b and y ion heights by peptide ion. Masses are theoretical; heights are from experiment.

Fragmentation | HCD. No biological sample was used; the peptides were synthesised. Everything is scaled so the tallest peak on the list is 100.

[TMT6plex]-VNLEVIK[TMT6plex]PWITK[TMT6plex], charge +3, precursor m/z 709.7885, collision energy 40
mz:329.239 ab:29 (b1)
mz:376.276 ab:28 (y1)
mz:437.273 ab:1 (y5++)
mz:443.282 ab:30 (b2)
mz:477.323 ab:50 (y2)
mz:556.366 ab:18 (b3)
mz:590.407 ab:30 (y3)
mz:615.902 ab:15 (y6++)
mz:627.913 ab:51 (b7++)
mz:672.444 ab:4 (y7++)
mz:676.439 ab:3 (b8++)
mz:685.408 ab:61 (b4)
mz:721.979 ab:6 (y8++)
mz:769.479 ab:15 (b9++)
mz:776.487 ab:14 (y4)
mz:784.477 ab:46 (b5)
mz:786.500 ab:4 (y9++)
mz:826.021 ab:5 (b10++)
mz:843.042 ab:3 (y10++)
mz:873.540 ab:100 (y5)
mz:876.545 ab:2 (b11++)
mz:897.561 ab:28 (b6)
mz:900.063 ab:8 (y11++)
mz:1230.797 ab:6 (y6)
mz:1254.819 ab:3 (b7)
mz:1343.881 ab:3 (y7)
mz:1442.950 ab:1 (y8)

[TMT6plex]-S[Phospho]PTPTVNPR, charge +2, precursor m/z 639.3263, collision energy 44
mz:175.119 ab:91 (y1)
mz:272.172 ab:73 (y2)
mz:342.195 ab:5 (y6++)
mz:386.215 ab:15 (y3)
mz:397.169 ab:54 (b1)
mz:485.283 ab:16 (y4)
mz:586.331 ab:12 (y5)
mz:683.383 ab:77 (y6)
mz:784.431 ab:17 (y7)
mz:881.484 ab:100 (y8)

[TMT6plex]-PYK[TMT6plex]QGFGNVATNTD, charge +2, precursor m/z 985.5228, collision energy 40
mz:235.092 ab:10 (y2)
mz:490.286 ab:9 (b2)
mz:618.861 ab:19 (b7++)
mz:675.882 ab:100 (b8++)
mz:725.416 ab:24 (b9++)
mz:760.935 ab:6 (b10++)
mz:847.544 ab:9 (b3)
mz:868.480 ab:5 (b12++)
mz:975.603 ab:9 (b4)
mz:1032.624 ab:5 (b5)
mz:1179.693 ab:5 (b6)
mz:1350.757 ab:15 (b8)

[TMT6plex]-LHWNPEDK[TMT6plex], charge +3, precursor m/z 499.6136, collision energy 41
mz:240.660 ab:10 (b2++)
mz:333.700 ab:12 (b3++)
mz:343.254 ab:78 (b1)
mz:359.203 ab:9 (y4++)
mz:376.276 ab:51 (y1)
mz:390.721 ab:14 (b4++)
mz:439.248 ab:1 (b5++)
mz:480.313 ab:100 (b2)
mz:491.303 ab:41 (y2)
mz:620.345 ab:37 (y3)
mz:666.393 ab:5 (b3)
mz:717.398 ab:44 (y4)
mz:780.435 ab:7 (b4)
mz:831.441 ab:2 (y5)

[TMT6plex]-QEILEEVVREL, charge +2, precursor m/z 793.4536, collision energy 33
mz:132.102 ab:2 (y1)
mz:261.145 ab:6 (y2)
mz:358.229 ab:69 (b1)
mz:417.246 ab:18 (y3)
mz:487.271 ab:78 (b2)
mz:516.314 ab:14 (y4)
mz:600.355 ab:54 (b3)
mz:615.382 ab:48 (y5)
mz:663.385 ab:100 (b9++)
mz:713.440 ab:40 (b4)
mz:727.906 ab:55 (b10++)
mz:744.425 ab:45 (y6)
mz:842.482 ab:53 (b5)
mz:873.468 ab:21 (y7)
mz:971.525 ab:58 (b6)
mz:986.552 ab:30 (y8)
mz:1070.593 ab:33 (b7)
mz:1099.636 ab:32 (y9)
mz:1169.661 ab:15 (b8)
mz:1228.678 ab:34 (y10)

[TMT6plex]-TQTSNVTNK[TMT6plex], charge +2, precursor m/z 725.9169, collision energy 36
mz:331.218 ab:96 (b1)
mz:376.276 ab:75 (y1)
mz:459.276 ab:68 (b2)
mz:490.319 ab:63 (y2)
mz:560.324 ab:30 (b3)
mz:591.366 ab:100 (y3)
mz:647.356 ab:22 (b4)
mz:761.399 ab:90 (b5)
mz:804.478 ab:28 (y5)
mz:860.468 ab:59 (b6)
mz:891.510 ab:61 (y6)
mz:992.557 ab:28 (y7)
mz:1075.558 ab:20 (b8)
mz:1120.616 ab:35 (y8)

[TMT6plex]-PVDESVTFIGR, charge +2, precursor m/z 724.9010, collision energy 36
mz:175.119 ab:53 (y1)
mz:232.140 ab:10 (y2)
mz:345.224 ab:12 (y3)
mz:426.291 ab:16 (b2)
mz:492.293 ab:11 (y4)
mz:541.318 ab:65 (b3)
mz:593.341 ab:8 (y5)
mz:670.361 ab:28 (b4)
mz:692.409 ab:8 (y6)
mz:757.393 ab:45 (b5)
mz:779.441 ab:38 (y7)
mz:856.461 ab:32 (b6)
mz:908.484 ab:100 (y8)
mz:957.509 ab:56 (b7)
mz:1023.511 ab:30 (y9)
mz:1104.578 ab:20 (b8)
mz:1122.579 ab:24 (y10)
mz:1217.661 ab:9 (b9)